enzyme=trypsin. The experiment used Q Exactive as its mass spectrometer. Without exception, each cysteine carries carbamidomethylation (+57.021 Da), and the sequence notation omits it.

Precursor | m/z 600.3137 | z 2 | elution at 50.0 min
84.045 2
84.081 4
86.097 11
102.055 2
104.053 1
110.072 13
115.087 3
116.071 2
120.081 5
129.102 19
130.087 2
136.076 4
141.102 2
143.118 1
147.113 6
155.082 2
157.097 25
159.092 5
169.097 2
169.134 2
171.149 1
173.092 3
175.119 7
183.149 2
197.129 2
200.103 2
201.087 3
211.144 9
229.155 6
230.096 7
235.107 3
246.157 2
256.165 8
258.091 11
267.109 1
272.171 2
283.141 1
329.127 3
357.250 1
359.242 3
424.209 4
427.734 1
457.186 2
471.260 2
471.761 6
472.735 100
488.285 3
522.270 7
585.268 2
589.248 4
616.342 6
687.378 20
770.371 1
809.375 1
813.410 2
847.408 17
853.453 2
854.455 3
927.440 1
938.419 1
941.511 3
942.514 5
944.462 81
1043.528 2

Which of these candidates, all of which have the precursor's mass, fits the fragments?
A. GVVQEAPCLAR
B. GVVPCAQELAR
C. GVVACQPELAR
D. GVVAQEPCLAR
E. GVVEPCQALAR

B, sequence GVVPCAQELAR. The matched b and y ions number 9 for A, 14 for B, 10 for C, 9 for D and 9 for E.

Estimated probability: 99%
Labelled peaks:
  84.045 imm E-H2O
  86.097 imm L/I
  102.055 imm E
  129.102 a2
  157.097 b2
  169.134 internal-VP-CO
  175.119 y1
  197.129 internal-VP
  200.103 internal-AQ
  230.096 internal-PC-CO
  246.157 y2
  256.165 b3
  258.091 internal-PC
  329.127 internal-PCA
  359.242 y3
  424.209 y7^2
  457.186 internal-PCAQ
  471.260 y4-NH3
  472.735 y8^2
  488.285 y4
  522.270 y9^2
  616.342 y5
  687.378 y6
  847.408 y7
  927.440 y8-NH3
  944.462 y8
  1043.528 y9